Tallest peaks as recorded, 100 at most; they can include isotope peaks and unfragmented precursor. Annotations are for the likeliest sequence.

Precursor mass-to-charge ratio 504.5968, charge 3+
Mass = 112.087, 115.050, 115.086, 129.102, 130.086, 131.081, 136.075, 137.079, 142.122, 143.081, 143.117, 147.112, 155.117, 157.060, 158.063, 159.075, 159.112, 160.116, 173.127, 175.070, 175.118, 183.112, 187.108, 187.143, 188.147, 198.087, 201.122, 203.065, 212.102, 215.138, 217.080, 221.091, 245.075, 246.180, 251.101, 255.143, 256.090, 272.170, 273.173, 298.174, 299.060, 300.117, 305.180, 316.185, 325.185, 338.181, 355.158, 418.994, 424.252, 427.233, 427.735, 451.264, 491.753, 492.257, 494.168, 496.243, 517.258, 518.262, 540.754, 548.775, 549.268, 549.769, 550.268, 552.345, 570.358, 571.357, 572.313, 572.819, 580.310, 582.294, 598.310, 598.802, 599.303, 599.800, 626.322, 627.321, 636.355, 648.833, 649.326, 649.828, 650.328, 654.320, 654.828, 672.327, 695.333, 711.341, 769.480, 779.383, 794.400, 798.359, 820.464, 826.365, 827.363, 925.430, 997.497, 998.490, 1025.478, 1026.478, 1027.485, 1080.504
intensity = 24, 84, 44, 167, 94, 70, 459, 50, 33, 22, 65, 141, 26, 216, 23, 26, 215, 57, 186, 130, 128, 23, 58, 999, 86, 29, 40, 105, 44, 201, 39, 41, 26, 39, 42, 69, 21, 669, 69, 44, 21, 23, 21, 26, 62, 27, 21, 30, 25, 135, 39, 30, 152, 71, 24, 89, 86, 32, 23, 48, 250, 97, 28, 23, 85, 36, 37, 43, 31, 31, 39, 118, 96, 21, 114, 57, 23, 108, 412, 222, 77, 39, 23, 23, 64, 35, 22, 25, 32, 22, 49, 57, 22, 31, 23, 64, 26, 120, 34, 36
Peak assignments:
175.118  y1 +R
272.170  y2 +P
626.322  y5 +PQE
427.233  y7^2 +AR
491.753  y8^2 +E
549.268  y9^2 +N[+0.9840]
598.802  y10^2 +V
649.326  y11^2 +T
215.138  b2 +TL
316.185  b3 +T
255.143  y2-17
1080.504  y9-17
540.754  y9-17^2
298.174  b3-18
187.143  a2
173.127  int. TV-28
183.112  int. TV-18
201.122  int. TV
217.080  int. N[+0.9840]E-28
245.075  int. N[+0.9840]E
355.158  int. PQE
112.087  immonium R-17
188.147  a2+i
273.173  y2+i
427.735  y7^2+i
492.257  y8^2+i
549.769  y9^2+i
550.268  y9^2+2i
599.303  y10^2+i
599.800  y10^2+2i
627.321  y5+i
649.828  y11^2+i
650.328  y11^2+2i
Proposed sequence: TLTVN[+0.9840]EARPQEPR
Chance of being right: 0.99
Alternative assignments: none in contention
PTMs: deamidation on N5; Explained intensity: 54%; Backbone bonds with an ion: 8 of 12; Stretches of unproven order: T1-L2, A7-R8, P9-E11

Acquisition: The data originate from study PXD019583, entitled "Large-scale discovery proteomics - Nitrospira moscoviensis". Species sampled: Nitrospira moscoviensis. Sample details: run type: fraction series; strain: M-1; genome: NZ_CP011801.1; material: cells; medium: NOB mineral salts medium with nitrite; setting: membrane bioreactor, steady state; extract: soluble protein fraction, high pH reversed-phase fractionated; fraction: high pH fraction 2. Digestion protease: trypsin. MS/MS acquired on Q Exactive.